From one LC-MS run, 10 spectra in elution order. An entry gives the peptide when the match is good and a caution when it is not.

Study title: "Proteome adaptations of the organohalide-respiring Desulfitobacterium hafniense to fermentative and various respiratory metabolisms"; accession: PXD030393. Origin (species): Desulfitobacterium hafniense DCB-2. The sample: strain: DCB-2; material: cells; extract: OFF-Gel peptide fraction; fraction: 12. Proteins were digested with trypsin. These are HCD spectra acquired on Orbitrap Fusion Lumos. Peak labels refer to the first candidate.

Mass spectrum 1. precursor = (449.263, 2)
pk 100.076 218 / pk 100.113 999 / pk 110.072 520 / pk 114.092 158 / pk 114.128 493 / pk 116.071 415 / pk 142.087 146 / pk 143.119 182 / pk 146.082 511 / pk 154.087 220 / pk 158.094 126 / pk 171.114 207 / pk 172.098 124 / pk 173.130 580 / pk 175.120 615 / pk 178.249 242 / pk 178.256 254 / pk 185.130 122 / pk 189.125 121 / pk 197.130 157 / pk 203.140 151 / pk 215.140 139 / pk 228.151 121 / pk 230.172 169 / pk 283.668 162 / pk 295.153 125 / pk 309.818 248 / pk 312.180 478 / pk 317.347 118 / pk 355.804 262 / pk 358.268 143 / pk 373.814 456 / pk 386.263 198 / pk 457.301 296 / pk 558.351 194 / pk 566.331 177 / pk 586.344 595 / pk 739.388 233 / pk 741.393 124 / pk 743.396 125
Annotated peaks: nothing assigned
Suggested sequence: unassigned

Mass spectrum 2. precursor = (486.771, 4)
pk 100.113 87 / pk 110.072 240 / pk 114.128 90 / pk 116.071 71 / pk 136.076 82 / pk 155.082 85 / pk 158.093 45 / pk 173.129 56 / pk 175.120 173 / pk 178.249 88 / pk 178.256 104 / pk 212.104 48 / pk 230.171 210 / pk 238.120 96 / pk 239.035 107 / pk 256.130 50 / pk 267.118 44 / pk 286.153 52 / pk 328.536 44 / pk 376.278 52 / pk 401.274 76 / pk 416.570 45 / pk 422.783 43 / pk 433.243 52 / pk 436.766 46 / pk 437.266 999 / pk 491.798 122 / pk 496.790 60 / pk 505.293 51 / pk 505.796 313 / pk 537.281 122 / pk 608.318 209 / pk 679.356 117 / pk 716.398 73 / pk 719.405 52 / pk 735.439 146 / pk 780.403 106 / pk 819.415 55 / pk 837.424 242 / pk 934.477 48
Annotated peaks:
b5^2+	437.27
b6^2+	505.80
y8	837.42
imm. H	110.07
intact tag	230.17
y5	608.32
y1	175.12
y4	537.28
y6	679.36
y7	780.40
PGT-H2O internal	238.12
PG internal	155.08
imm. Y	136.08
b6-H2O^2+	496.79
y8-H2O	819.42
y2-NH3	286.15
PGT internal	256.13
y9	934.48
y1-NH3	158.09
Suggested sequence: [TMT6plex]-GGK[TMT6plex]GDHPGTAAAYQR
Confidence in the match: 0.99

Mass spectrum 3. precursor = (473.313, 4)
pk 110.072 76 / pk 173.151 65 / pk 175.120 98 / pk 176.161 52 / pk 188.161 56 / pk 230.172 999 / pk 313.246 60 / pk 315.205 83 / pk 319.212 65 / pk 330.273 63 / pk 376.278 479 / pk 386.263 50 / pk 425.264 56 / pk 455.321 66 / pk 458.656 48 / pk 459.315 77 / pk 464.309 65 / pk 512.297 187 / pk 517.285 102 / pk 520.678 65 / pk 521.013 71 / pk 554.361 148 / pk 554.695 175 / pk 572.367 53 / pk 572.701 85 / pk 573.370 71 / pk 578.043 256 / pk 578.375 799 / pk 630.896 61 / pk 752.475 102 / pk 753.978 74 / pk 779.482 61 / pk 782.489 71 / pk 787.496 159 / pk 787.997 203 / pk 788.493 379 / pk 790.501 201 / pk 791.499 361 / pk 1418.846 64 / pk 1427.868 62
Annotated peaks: nothing assigned
Suggested sequence: none found

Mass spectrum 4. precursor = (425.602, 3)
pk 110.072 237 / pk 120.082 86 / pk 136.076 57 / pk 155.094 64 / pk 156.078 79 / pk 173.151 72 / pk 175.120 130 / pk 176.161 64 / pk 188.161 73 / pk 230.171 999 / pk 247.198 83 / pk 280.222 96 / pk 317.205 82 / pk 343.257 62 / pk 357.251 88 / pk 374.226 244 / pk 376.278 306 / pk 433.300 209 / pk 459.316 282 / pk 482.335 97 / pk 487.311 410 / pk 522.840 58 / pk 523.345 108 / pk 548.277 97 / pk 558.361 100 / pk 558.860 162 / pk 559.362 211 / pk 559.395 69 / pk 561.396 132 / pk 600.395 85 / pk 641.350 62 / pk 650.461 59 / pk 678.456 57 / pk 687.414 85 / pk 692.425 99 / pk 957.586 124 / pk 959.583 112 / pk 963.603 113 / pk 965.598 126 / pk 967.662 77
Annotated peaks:
intact tag	230.17
b3	487.31
y1	376.28
a3	459.32
b2	374.23
y2	433.30
b4	600.40
b1	317.21
Suggested sequence: [TMT6plex]-SGLINQGK[TMT6plex]
Confidence in the match: 0.90

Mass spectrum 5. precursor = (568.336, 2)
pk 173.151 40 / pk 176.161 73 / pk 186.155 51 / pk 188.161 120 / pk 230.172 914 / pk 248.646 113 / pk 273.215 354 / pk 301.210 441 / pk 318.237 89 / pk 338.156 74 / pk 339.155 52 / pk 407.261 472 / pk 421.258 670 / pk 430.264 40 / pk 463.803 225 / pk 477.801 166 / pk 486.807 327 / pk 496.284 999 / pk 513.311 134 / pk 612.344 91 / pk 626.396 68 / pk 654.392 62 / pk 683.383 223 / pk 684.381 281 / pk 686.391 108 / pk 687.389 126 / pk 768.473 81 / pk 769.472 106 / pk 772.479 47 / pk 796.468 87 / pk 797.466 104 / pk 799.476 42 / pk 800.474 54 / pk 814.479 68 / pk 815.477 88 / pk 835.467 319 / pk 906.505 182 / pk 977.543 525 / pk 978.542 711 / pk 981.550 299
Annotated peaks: nothing assigned
Suggested sequence: none found

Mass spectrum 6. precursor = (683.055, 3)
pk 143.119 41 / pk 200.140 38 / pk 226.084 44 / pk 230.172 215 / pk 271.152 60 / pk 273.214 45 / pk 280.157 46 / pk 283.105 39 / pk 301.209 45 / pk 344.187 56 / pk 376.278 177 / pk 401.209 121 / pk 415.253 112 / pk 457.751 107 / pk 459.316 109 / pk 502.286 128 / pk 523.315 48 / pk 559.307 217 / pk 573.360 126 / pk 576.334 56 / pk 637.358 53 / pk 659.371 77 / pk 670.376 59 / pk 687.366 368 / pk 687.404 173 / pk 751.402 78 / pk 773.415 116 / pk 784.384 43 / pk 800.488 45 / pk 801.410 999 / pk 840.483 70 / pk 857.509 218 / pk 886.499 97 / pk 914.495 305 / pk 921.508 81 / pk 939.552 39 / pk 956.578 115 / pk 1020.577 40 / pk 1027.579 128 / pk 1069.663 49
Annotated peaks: nothing assigned
Suggested sequence: unidentified

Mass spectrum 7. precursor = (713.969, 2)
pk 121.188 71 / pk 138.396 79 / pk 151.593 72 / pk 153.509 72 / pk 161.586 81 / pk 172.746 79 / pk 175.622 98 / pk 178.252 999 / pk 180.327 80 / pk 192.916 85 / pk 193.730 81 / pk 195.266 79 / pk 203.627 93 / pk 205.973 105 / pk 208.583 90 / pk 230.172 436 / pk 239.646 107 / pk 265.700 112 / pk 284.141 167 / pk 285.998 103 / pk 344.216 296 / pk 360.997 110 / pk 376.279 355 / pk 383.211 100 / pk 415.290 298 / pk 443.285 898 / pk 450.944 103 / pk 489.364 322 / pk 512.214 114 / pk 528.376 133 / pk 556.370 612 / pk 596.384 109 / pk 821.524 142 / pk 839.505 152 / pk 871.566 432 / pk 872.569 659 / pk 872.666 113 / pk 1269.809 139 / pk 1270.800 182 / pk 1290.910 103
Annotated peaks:
b3	443.29
b4	556.37
intact tag	230.17
y5	871.57
y1	376.28
y2	489.36
a3	415.29
b2	344.22
b6	839.51
a4	528.38
PWV internal	383.21
Suggested sequence: [TMT6plex]-GGVIPWVLK[TMT6plex]
Confidence in the match: 0.95

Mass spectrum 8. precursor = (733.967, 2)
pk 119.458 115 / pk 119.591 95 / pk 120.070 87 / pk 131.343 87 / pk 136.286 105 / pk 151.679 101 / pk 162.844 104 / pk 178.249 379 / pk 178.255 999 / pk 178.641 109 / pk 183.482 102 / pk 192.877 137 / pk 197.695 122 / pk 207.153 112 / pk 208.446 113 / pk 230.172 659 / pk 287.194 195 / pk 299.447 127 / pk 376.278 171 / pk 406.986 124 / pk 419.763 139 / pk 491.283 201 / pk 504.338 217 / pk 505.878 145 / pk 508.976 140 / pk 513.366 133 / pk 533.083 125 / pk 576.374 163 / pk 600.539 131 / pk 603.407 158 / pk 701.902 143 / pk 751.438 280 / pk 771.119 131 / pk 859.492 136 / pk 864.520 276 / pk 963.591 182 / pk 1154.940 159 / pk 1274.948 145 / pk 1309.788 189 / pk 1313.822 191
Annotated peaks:
intact tag	230.17
b5	751.44
b6	864.52
y2	504.34
b3	491.28
b1	287.19
b7	963.59
y1	376.28
y3	603.41
Suggested sequence: [TMT6plex]-GFGLFLVQK[TMT6plex]
Confidence in the match: 0.90

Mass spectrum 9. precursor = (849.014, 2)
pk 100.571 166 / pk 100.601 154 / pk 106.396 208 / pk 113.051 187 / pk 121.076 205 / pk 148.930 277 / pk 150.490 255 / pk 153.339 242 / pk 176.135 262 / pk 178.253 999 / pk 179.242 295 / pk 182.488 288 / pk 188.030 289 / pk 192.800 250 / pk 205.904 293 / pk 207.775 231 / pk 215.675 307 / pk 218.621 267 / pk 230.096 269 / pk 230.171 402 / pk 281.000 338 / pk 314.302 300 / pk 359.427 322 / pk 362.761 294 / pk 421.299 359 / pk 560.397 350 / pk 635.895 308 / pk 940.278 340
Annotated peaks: nothing assigned
Suggested sequence: no confident match

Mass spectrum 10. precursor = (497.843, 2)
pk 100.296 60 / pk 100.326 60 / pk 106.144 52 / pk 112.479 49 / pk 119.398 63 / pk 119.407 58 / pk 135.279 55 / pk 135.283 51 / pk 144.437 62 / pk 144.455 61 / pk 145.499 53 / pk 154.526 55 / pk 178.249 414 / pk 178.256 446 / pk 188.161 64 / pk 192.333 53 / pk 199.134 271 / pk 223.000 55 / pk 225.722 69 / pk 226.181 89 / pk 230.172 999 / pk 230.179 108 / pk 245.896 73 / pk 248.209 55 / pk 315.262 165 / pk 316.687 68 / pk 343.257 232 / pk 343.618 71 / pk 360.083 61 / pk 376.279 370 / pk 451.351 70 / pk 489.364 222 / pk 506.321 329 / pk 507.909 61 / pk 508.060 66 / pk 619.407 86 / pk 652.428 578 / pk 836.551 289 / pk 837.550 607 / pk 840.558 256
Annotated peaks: nothing assigned
Suggested sequence: unassigned